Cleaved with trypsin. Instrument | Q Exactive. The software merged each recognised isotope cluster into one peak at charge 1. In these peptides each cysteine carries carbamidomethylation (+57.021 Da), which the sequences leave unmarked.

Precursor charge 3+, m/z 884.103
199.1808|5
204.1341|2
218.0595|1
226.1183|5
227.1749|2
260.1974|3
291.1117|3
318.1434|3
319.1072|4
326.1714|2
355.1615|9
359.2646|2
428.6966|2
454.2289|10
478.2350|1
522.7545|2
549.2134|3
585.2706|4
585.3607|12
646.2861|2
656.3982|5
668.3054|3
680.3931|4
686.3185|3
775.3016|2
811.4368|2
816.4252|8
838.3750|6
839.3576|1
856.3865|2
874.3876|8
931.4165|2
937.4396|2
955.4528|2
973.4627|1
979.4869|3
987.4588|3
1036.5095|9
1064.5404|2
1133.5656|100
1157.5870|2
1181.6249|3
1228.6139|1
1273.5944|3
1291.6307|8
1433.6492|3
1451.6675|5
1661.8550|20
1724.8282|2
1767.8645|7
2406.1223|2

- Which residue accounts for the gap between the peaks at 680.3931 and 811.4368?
  The gap amounts to 131.0437; the matching residue is methionine (M) at residue mass 131.0405.

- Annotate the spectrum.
  a2 at 199.1808 | int(CG) at 218.0595 | int(PQ) at 226.1183 | b2 at 227.1749 | y2 at 260.1974 | int(PGY) at 318.1434 | int(CGT) at 319.1072 | int(PEV) at 326.1714 | int(PQE) at 355.1615 | y3 at 359.2646 | int(PQEV) at 454.2289 | int(PGYCA) at 549.2134 | int(PQEVM) at 585.2706 | y5 at 585.3607 | y6 at 656.3982 | b6 at 680.3931 | int(PQEVMT) at 686.3185 | b7 at 811.4368 | y7 at 816.4252 | y8 at 979.4869 | y9 at 1036.5095 | y10 at 1133.5656 | b11-H2O at 1181.6249 | y12 at 1291.6307 | y13-H2O at 1433.6492 | y13 at 1451.6675 | y22-H2O at 2406.1223

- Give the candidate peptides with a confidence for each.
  {"ILPQEVMTSTVCGTPGYCAPEVLK": 0.99}

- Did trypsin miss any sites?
  No, none.

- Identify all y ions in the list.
  y2, y3, y5, y6, y7, y8, y9, y10, y12 and y13.

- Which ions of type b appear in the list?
  b2, b6 and b7.